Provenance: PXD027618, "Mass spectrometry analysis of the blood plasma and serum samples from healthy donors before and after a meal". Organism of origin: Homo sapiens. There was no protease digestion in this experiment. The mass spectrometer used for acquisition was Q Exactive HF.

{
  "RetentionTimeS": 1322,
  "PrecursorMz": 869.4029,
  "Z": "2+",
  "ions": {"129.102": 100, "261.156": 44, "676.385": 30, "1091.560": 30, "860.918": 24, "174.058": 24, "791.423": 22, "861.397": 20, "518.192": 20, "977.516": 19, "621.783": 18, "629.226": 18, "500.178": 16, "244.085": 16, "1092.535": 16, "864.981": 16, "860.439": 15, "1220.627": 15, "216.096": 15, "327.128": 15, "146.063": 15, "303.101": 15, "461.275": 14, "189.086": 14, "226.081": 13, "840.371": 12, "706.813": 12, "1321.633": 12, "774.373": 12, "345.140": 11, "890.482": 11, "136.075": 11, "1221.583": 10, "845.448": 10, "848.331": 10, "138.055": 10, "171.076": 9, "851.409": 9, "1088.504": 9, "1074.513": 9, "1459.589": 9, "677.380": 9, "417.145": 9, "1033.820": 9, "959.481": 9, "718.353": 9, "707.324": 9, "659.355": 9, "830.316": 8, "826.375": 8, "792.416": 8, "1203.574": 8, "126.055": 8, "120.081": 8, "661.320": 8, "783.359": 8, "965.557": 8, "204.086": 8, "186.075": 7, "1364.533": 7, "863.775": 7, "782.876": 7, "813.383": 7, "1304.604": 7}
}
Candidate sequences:
1) [Acetyl]-MENTENSVDSKSIKN (near certain, 99%)
Mods: acetylation on the N-terminus
Theoretical neutral mass: 1736.7887 Da
Order not shown by the fragments: S10-K11, S12-I13, K14-N15
Interpreted peaks: 146.063 a1, 174.058 b1, 261.156 y2, 303.101 b2, 327.128 ENT-H2O internal, 345.140 ENT internal, 417.145 b3, 461.275 y4, 500.178 b4-H2O, 518.192 b4, 629.226 b5-H2O, 661.320 y12++, 676.385 y6, 718.353 y13++, 774.373 y14-NH3++, 782.876 y14++, 791.423 y7, 890.482 y8, 977.516 y9, 1091.560 y10, 1203.574 y11-NH3, 1220.627 y11, 1321.633 y12